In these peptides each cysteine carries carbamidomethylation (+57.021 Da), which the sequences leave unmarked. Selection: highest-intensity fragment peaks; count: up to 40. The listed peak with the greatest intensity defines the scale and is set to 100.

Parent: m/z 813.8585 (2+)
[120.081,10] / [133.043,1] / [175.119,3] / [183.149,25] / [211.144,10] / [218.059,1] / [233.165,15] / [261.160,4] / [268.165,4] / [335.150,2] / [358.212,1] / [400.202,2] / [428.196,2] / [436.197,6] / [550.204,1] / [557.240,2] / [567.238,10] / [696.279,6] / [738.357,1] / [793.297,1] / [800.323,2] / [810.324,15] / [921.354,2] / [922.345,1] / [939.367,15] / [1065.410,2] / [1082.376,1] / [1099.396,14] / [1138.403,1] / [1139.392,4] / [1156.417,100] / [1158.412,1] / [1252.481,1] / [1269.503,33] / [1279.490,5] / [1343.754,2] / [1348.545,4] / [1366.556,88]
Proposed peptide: FIPLGCENEMTCR, confident, 99%
PTMs: only the fixed ones
Theoretical neutral mass: 1625.7000 Da
Error: +1.5 ppm
Order taken from the database: F1-I2
Matched peaks: F immonium = 120.081, C(cam) immonium = 133.043, y1 = 175.119, int IP-CO = 183.149, int IP = 211.144, int GC = 218.059, a2 = 233.165, b2 = 261.160, int PLG = 268.165, y2 = 335.150, b3 = 358.212, int PLGC = 428.196, y3 = 436.197, y8++ = 550.204, int PLGCE = 557.240, y4 = 567.238, y5 = 696.279, y6-NH3 = 793.297, y6 = 810.324, y7-H2O = 921.354, y7-NH3 = 922.345, y7 = 939.367, y8-NH3 = 1082.376, y8 = 1099.396, y9-H2O = 1138.403, y9-NH3 = 1139.392, y9 = 1156.417, y10-NH3 = 1252.481, y10 = 1269.503, y11-H2O = 1348.545, y11 = 1366.556

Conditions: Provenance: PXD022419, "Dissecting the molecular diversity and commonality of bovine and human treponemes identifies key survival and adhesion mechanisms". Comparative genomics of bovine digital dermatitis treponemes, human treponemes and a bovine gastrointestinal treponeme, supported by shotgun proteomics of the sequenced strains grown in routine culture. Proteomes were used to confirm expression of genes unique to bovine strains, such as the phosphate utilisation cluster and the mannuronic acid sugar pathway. Sample details: organism: Treponema phagedenis; material: cell pellet. Proteolysis: trypsin. Data acquired on Q Exactive.